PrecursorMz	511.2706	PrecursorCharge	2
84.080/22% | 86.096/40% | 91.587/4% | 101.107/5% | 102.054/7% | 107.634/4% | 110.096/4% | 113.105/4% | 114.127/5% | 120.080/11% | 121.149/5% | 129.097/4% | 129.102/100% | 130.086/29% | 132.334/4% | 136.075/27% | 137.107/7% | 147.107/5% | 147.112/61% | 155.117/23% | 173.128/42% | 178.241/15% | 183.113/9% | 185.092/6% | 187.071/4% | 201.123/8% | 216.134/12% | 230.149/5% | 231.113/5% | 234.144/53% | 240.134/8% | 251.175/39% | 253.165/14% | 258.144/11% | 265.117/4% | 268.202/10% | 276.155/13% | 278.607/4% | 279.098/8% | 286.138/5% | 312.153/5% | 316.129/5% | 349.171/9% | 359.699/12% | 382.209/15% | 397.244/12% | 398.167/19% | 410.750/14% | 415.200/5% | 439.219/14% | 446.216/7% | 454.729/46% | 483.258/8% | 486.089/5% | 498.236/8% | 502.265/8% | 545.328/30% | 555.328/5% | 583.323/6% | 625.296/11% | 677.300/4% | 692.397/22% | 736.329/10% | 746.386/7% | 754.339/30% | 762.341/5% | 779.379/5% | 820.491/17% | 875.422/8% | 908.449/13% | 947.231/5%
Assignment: no reliable match

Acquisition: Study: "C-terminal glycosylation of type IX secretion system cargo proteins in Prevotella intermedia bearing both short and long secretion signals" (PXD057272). The biological source of the sample is Prevotella intermedia ATCC 25611 = DSM 20706. Sample conditions: strain: ATCC 25611; medium: brain-heart infusion and tryptic soy broth with hemin, vitamin K and cysteine; time: 24 h growth. The protein sample was treated with trypsin for digestion. Fragment spectra were generated by HCD and measured on Orbitrap Fusion Lumos.